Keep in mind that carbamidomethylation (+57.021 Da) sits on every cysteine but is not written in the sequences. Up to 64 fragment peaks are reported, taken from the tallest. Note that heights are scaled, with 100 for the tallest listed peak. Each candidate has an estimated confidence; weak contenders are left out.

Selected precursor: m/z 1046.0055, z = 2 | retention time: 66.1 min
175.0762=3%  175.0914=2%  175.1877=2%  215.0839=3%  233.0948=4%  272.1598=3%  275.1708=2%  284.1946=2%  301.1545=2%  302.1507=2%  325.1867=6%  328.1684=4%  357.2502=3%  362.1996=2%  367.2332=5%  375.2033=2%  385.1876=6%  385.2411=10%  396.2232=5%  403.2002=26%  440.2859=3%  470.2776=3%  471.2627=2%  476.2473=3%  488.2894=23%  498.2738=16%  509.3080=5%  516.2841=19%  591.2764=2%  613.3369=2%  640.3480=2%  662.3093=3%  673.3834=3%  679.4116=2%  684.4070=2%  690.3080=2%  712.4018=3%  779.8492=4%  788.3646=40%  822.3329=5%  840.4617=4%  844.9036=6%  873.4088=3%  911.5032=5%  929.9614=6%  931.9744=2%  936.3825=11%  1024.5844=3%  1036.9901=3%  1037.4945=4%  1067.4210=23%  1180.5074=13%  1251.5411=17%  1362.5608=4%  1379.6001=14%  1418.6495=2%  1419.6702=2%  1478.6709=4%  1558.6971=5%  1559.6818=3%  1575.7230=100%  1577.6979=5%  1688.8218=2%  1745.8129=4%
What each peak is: 275.1708 y3 +GAK | 362.1996 y4 +S | 476.2473 y5 +N | 591.2764 y6 +D | 662.3093 y7 +A | 822.3329 y8 +C | 936.3825 y9 +N | 1067.4210 y10 +M | 1180.5074 y11 +I | 1251.5411 y12 +A | 1379.6001 y13 +Q | 690.3080 y13^2+ | 1478.6709 y14 +V | 1575.7230 y15 +P | 788.3646 y15^2+ | 1688.8218 y16 +L | 844.9036 y16^2+ | 1745.8129 y17 +G | 873.4088 y17^2+ | 929.9614 y18^2+ +L | 233.0948 b2 +MT | 403.2002 b4 +LG | 516.2841 b5 +L | 613.3369 b6 +P | 712.4018 b7 +V | 840.4617 b8 +Q | 911.5032 b9 +A | 1024.5844 b10 +I | 1362.5608 y13-17 | 1558.6971 y15-17 | 779.8492 y15-17^2+ | 215.0839 b2-18 | 328.1684 b3-18 | 385.1876 b4-18 | 498.2738 b5-18 | 375.2033 a4 | 488.2894 a5 | 684.4070 a7 | 1036.9901 p-18^2+ | 1037.4945 p-17^2+ | 272.1598 TLG internal | 284.1946 LGL internal | 325.1867 PVQ internal | 367.2332 GLPV internal | 385.2411 TLGL internal | 396.2232 PVQA internal | 509.3080 PVQAI internal | 640.3480 PVQAIM internal
Putative peptide: MTLGLPVQAIMNCADNSGAK - firm, 99%
PTMs: only the fixed ones | Formula: C86H147N25O29S3 | Calculated mass: 2089.9959 Da | Cleavages seen: 16 of 19 | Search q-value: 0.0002 | Measured neutral mass: 2089.996 Da | Residues whose order the peaks leave open: M1-T2, G18-K20

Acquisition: Taxonomy: Schizosaccharomyces pombe. Sample details: strain: h- cwf28-TAP::KanMX4; genotype: Cwf28 C-terminally TAP-tagged; material: tandem affinity purification eluate from cells; treatment: bait: Cwf28-TAP; medium: YE + 5S, 32 °C; extract: tandem affinity purification, tryptic digest. Proteins were digested with trypsin. The measurements used LTQ Orbitrap Elite as the mass spectrometer and HCD for fragmentation.